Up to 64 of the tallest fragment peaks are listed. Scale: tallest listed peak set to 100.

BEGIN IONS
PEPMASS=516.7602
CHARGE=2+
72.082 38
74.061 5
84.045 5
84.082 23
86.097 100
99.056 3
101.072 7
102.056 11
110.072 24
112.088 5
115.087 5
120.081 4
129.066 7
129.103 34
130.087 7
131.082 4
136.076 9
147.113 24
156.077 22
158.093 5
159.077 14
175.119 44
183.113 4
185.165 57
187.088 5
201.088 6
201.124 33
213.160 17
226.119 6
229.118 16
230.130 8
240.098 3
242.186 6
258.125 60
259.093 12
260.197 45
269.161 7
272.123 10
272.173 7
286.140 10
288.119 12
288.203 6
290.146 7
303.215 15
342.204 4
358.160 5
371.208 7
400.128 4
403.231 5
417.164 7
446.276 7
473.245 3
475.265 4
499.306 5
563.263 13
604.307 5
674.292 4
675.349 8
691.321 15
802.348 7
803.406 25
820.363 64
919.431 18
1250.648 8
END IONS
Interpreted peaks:
y1 +R: 175.119
y2 +D: 290.146
y3 +L: 403.231
y4 +C[Carbamidomethyl]: 563.263
y5 +Q: 691.321
y6 +E: 820.363
y7 +V: 919.431
b2 +IV: 213.160
b3 +E: 342.204
y1-NH3: 158.093
y5-NH3: 674.292
y6-H2O: 802.348
a2: 185.165
int VE-CO: 201.124
int VE: 229.118
imm(V): 72.082
imm(E-H2O): 84.045
imm(L/I): 86.097
imm(Q): 101.072
imm(E): 102.056
imm(R-NH3): 112.088
Peptide candidates:
* IVEQC[Carbamidomethyl]LDR (0.99)
Mods: carbamidomethylation on C5
Molecular formula: C42H73N13O15S
Bonds covered: 7 of 7
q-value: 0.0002
Protein: NADH-quinone oxidoreductase subunit D (nqo3, A0ABY3Z3V3)
Position in protein: 304-311
Observed mass: 1031.506 Da
Residues whose order the peaks leave open: none

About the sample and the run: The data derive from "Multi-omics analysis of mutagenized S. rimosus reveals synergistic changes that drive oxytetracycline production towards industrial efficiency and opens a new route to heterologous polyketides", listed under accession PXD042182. This sample is of Streptomyces rimosus subsp. rimosus origin. Recorded for this sample: material: cells. Enzymatic digestion was performed using trypsin. The peptides were measured on Q Exactive HF. These are deconvoluted peaks, so an ion of higher charge, the precursor included, can appear at its 1+ m/z.